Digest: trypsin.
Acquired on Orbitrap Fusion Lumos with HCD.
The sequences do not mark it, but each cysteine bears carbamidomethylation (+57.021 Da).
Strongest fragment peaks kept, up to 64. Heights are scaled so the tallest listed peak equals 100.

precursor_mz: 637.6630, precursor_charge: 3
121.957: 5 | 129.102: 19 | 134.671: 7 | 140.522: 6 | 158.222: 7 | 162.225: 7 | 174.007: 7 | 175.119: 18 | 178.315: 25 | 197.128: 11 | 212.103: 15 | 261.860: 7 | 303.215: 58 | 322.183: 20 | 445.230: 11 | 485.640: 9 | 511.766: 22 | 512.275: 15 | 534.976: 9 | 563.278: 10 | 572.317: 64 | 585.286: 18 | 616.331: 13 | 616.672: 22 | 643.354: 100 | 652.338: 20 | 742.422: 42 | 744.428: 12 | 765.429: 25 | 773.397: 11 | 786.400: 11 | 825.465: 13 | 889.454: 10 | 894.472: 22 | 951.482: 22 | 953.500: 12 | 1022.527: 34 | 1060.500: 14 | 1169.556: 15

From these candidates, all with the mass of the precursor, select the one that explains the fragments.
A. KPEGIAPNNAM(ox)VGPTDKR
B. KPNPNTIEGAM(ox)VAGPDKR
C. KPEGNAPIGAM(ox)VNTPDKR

B - KPNPNTIEGAM(ox)VAGPDKR.

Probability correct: 0.99
Peak annotations:
ion	m/z
y1+	175.119
internal PN	212.103
y2+	303.215
y6++	322.183
y8++	445.230
b10++	511.766
y5+	572.317
b11++	585.286
precursor-CH4SO+++	616.331
y6+	643.354
b6+	652.338
y7+	742.422
b7+	765.429
y15++	786.400
y8-CH4SO+	825.465
y8+	889.454
b8+	894.472
b9+	951.482
b10+	1022.527
b11+	1169.556